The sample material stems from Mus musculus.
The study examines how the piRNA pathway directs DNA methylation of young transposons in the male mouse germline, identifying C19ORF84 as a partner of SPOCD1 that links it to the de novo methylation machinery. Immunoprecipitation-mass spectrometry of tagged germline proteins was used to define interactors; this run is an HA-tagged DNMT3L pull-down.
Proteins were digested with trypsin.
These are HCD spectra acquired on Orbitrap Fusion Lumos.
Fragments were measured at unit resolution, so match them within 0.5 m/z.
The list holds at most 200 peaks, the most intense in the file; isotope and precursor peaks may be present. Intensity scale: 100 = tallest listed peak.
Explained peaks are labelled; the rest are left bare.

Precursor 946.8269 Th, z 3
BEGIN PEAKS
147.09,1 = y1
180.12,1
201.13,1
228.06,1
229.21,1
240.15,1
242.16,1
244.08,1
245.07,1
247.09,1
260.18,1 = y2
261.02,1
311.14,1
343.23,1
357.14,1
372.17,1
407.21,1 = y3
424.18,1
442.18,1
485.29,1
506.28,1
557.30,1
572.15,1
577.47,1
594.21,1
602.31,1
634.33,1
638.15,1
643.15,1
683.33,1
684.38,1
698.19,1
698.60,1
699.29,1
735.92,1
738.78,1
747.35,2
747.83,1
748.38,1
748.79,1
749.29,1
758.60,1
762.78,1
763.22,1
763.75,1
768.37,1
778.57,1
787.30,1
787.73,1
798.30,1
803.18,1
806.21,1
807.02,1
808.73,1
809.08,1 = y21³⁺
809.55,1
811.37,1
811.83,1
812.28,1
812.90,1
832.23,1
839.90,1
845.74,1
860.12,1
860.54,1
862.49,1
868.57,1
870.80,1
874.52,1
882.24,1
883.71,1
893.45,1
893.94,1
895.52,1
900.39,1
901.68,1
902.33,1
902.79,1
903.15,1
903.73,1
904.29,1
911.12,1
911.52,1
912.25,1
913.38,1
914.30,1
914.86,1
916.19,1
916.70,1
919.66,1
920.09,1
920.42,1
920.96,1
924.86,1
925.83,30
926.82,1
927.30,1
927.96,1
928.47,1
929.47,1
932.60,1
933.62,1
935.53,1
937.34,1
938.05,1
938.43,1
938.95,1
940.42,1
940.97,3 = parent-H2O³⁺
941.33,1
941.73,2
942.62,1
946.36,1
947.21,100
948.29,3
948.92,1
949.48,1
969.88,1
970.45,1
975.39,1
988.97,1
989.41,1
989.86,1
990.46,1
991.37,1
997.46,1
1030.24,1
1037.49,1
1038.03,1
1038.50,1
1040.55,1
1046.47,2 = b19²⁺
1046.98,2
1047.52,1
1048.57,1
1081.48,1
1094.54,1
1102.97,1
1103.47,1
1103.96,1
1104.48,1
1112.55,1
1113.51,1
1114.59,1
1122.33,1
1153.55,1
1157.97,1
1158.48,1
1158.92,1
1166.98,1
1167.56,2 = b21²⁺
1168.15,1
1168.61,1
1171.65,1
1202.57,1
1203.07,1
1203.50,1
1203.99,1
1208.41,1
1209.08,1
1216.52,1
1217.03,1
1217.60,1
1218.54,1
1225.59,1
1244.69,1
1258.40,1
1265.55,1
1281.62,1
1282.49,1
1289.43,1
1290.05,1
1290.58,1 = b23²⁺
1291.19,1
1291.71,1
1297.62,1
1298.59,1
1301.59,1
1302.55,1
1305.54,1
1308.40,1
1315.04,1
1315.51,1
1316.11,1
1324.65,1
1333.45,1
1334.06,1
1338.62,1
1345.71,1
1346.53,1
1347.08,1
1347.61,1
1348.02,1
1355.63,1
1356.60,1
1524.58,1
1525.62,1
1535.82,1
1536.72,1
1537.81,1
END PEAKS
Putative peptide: EVADEVTRPRPAGDELLQDIQVM[Oxidation]LK
Confidence in the match: very high
PTMs: oxidation on M23
Molecular formula: C121H204N34O42S
Calculated monoisotopic mass: 2837.4593 Da
Precursor mass error: -0.2 ppm
Cleavages seen: 6 of 24
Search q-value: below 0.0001
From protein: DNA replication licensing factor MCM5 (Mcm5, P49718)
Location: 105-129
Species: Mus musculus
Neutral mass: 2837.459 Da